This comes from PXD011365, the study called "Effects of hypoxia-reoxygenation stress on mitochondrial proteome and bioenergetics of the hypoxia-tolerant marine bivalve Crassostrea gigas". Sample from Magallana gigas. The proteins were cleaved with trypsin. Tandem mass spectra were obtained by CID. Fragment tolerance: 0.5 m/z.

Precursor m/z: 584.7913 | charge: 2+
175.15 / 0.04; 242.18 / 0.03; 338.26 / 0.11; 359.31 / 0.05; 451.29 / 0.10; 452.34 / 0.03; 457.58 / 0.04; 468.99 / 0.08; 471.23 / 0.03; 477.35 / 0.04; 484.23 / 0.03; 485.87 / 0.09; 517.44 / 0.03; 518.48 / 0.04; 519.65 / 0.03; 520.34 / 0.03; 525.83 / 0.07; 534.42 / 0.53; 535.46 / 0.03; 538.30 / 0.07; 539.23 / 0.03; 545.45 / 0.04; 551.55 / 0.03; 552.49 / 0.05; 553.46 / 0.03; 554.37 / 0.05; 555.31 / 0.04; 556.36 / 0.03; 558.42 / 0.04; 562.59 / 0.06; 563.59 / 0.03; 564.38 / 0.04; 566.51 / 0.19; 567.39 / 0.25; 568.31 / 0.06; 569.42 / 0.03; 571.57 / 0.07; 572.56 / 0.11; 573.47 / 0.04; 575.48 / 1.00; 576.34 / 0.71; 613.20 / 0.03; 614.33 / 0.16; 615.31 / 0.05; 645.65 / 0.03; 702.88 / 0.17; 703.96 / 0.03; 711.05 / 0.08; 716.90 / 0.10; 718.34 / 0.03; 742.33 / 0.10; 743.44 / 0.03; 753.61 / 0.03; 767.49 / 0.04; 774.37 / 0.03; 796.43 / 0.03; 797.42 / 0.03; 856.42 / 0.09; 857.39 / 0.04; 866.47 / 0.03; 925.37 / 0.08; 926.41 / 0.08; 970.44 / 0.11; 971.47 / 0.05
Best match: TPNNQYIYR
Certainty: firm, 99%
Modified residues: none | Precursor error: +0.7 ppm | Explained intensity: 45% | Bond coverage: 8 of 8 | Neutral mass: 1167.568 Da
Labelled peaks: 175.15 y1+; 338.26 y2+; 451.29 y3+; 452.34 y3+ iso1; 485.87 y7++; 534.42 y8++; 538.30 b5-NH3+; 539.23 b5-NH3+ iso1; 575.48 p-H2O++; 614.33 y4+; 615.31 y4+ iso1; 718.34 b6+; 742.33 y5+; 743.44 y5+ iso1; 856.42 y6+; 857.39 y6+ iso1; 970.44 y7+; 971.47 y7+ iso1